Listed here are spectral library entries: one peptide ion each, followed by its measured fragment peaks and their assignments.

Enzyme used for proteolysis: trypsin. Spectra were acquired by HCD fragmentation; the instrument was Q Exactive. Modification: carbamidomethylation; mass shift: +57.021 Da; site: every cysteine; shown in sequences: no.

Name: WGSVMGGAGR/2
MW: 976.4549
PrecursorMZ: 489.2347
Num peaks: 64
107.050 9
110.072 21
117.103 22
120.081 8
129.066 9
129.103 23
130.065 47
130.087 9
132.081 18
133.061 13
134.045 8
136.076 69
147.044 22
147.113 18
159.092 100 W immonium
169.061 16
170.060 23
175.119 16 y1
186.088 22 GGA internal
190.069 19
197.129 8
199.087 9
211.109 14
219.116 15
227.082 16
228.135 19
244.108 25 b2
244.166 30
251.103 93
275.085 10
285.136 12
296.103 9
300.168 9
310.177 9
313.129 14 b3-H2O
314.115 8
331.141 23 b3
343.684 14
352.123 26
357.117 10
360.200 8 y4
375.192 22
400.633 18
409.141 9
409.638 64
417.222 66 y5
466.240 10
471.715 15
480.722 45 parent-NH3²⁺
483.232 9
500.260 8
522.164 12
540.174 15
548.262 79 y6
647.332 30 y7
652.320 12
682.356 10
684.360 16
686.358 15
734.362 48 y8
743.379 21
749.374 82
791.384 86 y9
846.390 8
ID confidence: 0.99

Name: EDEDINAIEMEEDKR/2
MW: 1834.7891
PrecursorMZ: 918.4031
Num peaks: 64
102.041 3
102.055 12 a1
175.120 26 y1
199.071 6
201.124 4
214.968 6
217.082 6 a2
227.066 16 b2-H2O
233.835 3
245.077 38 b2
298.140 3
299.172 4 INA internal
301.503 11
303.214 62 y2
328.113 3
338.099 4
343.163 4 DIN internal
356.108 21 b3-H2O
358.163 5 EDI internal
360.105 13 DED internal
374.121 5 b3
418.241 11 y3
445.103 4
453.126 6
471.135 42 b4-H2O
473.190 4 DEDI internal
489.148 56 b4
525.246 3 y8²⁺
543.243 3
547.284 18 y4
556.225 7
558.189 4
574.237 17 a5
584.225 6 b5-H2O
602.228 10 b5
613.100 3
617.791 11 y10²⁺
658.279 3
674.333 10 y11²⁺
674.833 12 y11²⁺ 13C
676.323 16 y5
699.260 3
700.252 3
716.275 5 b6
732.344 5
769.298 17 b7-H2O
787.308 22 b7
796.361 5 y13²⁺
807.367 38 y6
854.366 6
855.382 4
900.399 7 b8
901.395 11
909.397 26 parent-H2O²⁺
936.412 83 y7
938.406 6
1049.495 64 y8
1051.485 5
1120.532 51 y9
1217.535 15 y10-NH3
1234.256 4
1234.578 100 y10
1347.647 15 y11
1462.666 12 y12
ID confidence: 0.99

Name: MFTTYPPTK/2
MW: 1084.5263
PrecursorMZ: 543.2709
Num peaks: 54
104.053 35 M immonium
120.081 24 F immonium
129.102 3 y1-H2O
130.087 3 y1-NH3
132.081 4
136.076 4 Y immonium
146.064 1
147.113 4 y1
175.107 1
176.107 1
177.102 3
185.092 4
191.086 1
203.119 1
206.100 27
214.777 2
221.129 3 FT-CO internal
233.129 1 YP-CO internal
248.160 3 y2
249.123 4 FT internal
251.122 87 a2
261.125 1 YP internal
279.117 16 b2
296.160 3 PPT internal
314.174 7
332.161 2
345.214 9 y3
346.141 1
348.157 4
362.159 1
380.164 4 b3
386.206 1
395.211 1 y7-H2O²⁺
424.257 6 y4-H2O
442.267 100 y4
445.195 1
459.742 2
463.207 3 b4-H2O
468.746 6 y8-H2O²⁺
474.729 1
534.266 2 parent-H2O²⁺
587.323 1 y5-H2O
605.330 15 y5
706.379 16 y6
771.405 2
789.413 4 y7-H2O
807.425 55 y7
817.408 4
866.375 3
867.362 1
873.498 3
936.485 7 y8-H2O
953.407 1
954.495 16 y8
ID confidence: 0.99

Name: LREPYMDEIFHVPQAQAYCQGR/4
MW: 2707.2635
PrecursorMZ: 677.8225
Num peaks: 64
101.072 31 Q immonium
102.055 10 E immonium
104.053 21 M immonium
110.072 30 H immonium
120.081 34 F immonium
129.103 15
130.086 10
136.076 74 Y immonium
143.119 19
147.113 19
159.113 9
171.112 13
173.129 100
175.119 18 y1
183.149 9
185.164 11
187.107 9
200.102 12 QA internal
201.124 36
226.118 14 PQ internal
230.112 11
232.140 9 y2
244.166 25
258.143 10
275.079 12
288.096 9
297.158 17 PQA internal
342.148 9 y5²⁺
360.201 15 y3
520.229 42 y4
531.253 33
659.348 27 b5
660.335 10
683.294 63 y5
716.340 39 b11²⁺
717.354 14
754.330 76 y6
765.875 44 b12²⁺
791.380 9
815.401 9
851.446 16
878.430 34 b14²⁺
882.388 15 y7
905.405 12 b7
906.447 27
907.463 16
913.950 18 b15²⁺
914.450 27 b15²⁺ 13C
922.453 12
940.410 13
965.969 10
966.482 16
977.971 11 b16²⁺
1034.458 11 b8
1069.463 17
1081.543 10
1135.539 9
1136.550 14
1153.547 28
1154.556 40
1164.439 13
1183.610 10
1294.603 12 b10
1530.748 16 b12
ID confidence: 0.99